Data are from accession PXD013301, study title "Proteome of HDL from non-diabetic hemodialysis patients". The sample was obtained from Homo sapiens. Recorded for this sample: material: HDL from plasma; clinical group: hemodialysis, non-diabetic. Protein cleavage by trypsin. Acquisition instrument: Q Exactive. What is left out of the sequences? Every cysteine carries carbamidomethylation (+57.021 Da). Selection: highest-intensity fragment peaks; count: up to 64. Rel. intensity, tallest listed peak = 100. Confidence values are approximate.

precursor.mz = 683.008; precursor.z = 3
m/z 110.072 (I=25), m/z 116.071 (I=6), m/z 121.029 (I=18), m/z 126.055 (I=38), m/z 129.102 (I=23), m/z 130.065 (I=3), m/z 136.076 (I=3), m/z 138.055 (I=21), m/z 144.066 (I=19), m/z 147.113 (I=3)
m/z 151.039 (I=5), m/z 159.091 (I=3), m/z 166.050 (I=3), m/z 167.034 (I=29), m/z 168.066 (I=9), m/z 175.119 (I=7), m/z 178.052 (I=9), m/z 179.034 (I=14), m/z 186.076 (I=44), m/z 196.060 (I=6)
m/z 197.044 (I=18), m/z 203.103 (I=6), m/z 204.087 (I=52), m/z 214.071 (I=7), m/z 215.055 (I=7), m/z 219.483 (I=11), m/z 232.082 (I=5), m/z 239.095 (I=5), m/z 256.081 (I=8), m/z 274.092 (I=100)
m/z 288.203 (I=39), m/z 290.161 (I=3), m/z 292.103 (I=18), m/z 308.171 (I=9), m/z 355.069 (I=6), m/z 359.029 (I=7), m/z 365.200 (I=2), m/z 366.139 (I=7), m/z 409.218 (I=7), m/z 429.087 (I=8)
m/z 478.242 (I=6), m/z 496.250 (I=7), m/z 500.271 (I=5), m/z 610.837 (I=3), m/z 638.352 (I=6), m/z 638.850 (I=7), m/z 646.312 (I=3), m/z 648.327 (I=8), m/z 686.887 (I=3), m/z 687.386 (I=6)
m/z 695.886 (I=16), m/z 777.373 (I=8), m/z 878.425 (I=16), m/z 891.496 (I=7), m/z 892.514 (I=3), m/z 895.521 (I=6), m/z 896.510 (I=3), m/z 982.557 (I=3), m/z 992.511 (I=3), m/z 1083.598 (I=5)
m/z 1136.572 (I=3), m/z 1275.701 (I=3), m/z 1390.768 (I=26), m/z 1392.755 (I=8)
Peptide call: GIHTSPLGKPSLSP with O-linked sugar of composition HexNAc1Hex1NeuAc1 (+656.228 Da); the site is not settled [probable]
What each peak is: 274.092 (ox NeuAc-H2O), 204.087 (ox HexNAc), 186.076 (ox HexNAc-H2O), 1390.768 (Y0), 110.072 (imm H), 138.055 (ox HexNAc fragment), 144.066 (ox HexNAc fragment), 292.103 (ox NeuAc), 695.886 (Y0^2), 308.171 (b3), 168.066 (ox HexNAc-2H2O), 366.139 (ox HexHexNAc), 638.850 (b13^2 iso1), 496.250 (b5), 409.218 (b4), 891.496 (b9), 203.103 (y2), 478.242 (b5-H2O), 895.521 (y9), 638.352 (b13^2), 116.071 (y1), 1083.598 (y11), 500.271 (y5), 1275.701 (b13), 290.161 (b3-H2O), 982.557 (y10), 610.837 (y12^2)